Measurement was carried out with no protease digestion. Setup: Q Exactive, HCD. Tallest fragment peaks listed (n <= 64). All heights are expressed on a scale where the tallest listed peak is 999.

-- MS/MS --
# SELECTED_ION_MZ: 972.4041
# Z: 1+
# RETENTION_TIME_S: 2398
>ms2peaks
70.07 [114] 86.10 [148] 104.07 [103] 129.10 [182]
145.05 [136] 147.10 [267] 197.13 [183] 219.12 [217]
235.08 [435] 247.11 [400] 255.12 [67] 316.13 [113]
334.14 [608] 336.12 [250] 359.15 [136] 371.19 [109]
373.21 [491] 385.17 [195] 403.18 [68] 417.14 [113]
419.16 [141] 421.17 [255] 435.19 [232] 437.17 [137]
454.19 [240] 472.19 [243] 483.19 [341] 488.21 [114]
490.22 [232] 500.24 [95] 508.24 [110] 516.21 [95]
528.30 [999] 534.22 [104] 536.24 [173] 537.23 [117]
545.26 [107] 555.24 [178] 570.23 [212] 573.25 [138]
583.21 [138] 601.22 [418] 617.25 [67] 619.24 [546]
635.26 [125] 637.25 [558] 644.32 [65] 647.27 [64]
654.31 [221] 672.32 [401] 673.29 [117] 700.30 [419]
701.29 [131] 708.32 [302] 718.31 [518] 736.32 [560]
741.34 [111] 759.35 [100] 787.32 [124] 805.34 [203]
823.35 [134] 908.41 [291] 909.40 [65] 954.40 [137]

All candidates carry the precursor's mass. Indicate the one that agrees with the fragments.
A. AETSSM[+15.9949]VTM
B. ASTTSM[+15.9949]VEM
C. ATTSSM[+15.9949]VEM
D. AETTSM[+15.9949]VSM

Answer: D, AETTSM[+15.9949]VSM.

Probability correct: 0.99
Assigned peaks: internal-SM[+15.9949]V-H2O 316.13, internal-SM[+15.9949]V 334.14, internal-TSM[+15.9949] 336.12, b4-H2O+ 385.17, b4+ 403.18, internal-SM[+15.9949]VS 421.17, internal-TTSM[+15.9949] 437.17, y4+ 483.19, b5+ 490.22, y5+ 570.23, b6-CH4SO+ 573.25, b6-H2O+ 619.24, b6+ 637.25, b7-CH4SO+ 672.32, a7+ 708.32, b7-H2O+ 718.31, b7+ 736.32, b8-CH4SO+ 759.35, b8-H2O+ 805.34, b8+ 823.35, prec-H2O+ 954.40